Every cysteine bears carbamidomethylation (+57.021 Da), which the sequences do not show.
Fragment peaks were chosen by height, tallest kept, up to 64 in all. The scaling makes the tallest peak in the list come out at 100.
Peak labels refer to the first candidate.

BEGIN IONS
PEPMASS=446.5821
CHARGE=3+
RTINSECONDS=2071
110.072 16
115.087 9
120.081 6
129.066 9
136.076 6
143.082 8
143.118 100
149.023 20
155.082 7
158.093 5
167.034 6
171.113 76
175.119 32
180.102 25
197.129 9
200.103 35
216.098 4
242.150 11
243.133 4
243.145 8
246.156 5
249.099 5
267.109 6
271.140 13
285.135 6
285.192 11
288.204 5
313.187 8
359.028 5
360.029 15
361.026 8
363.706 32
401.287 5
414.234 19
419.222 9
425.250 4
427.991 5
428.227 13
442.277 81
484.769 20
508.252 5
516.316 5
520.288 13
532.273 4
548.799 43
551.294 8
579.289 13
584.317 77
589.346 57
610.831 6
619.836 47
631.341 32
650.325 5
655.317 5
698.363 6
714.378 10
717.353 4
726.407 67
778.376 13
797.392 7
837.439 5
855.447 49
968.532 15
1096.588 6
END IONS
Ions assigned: 175.119: y1; 246.156: y2; 442.277: y4; 589.346: y5; 726.407: y6; 363.706: y6²⁺; 855.447: y7; 428.227: y7²⁺; 968.532: y8; 484.769: y8²⁺; 520.288: y9²⁺; 1096.588: y10; 548.799: y10²⁺; 584.317: y11²⁺; 619.836: y12²⁺; 171.113: b2; 242.150: b3; 158.093: y1-NH3; 425.250: y4-NH3; 837.439: y7-H2O; 419.222: y7-H2O²⁺; 610.831: y12-H2O²⁺; 143.118: a2; 115.087: internal AA-CO; 129.066: internal AG; 143.082: internal AA; 197.129: internal PV; 200.103: internal AAG; 243.133: internal LE; 249.099: internal EH-H2O; 267.109: internal EH; 271.140: internal AAGA; 285.135: internal HF; 313.187: internal AGAL; 110.072: Imm-H; 120.081: Imm-F
Best match: VAAGALEHFPVAR (near certain)
Modifications: none
Elemental formula: C61H96N18O16
Calculated monoisotopic mass: 1336.7252 Da
Precursor error: -0.5 ppm
Explained intensity: 77%
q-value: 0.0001
Protein match: Uncharacterized tRNA/rRNA methyltransferase slr0955 (slr0955, P74328)
Residues whose order the peaks leave open: P10-V11

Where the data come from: The analysed material came from Synechocystis sp. PCC 6803 substr. GT-I. Cleavage enzyme: trypsin. The spectra come from Q Exactive HF, and fragmentation was by HCD.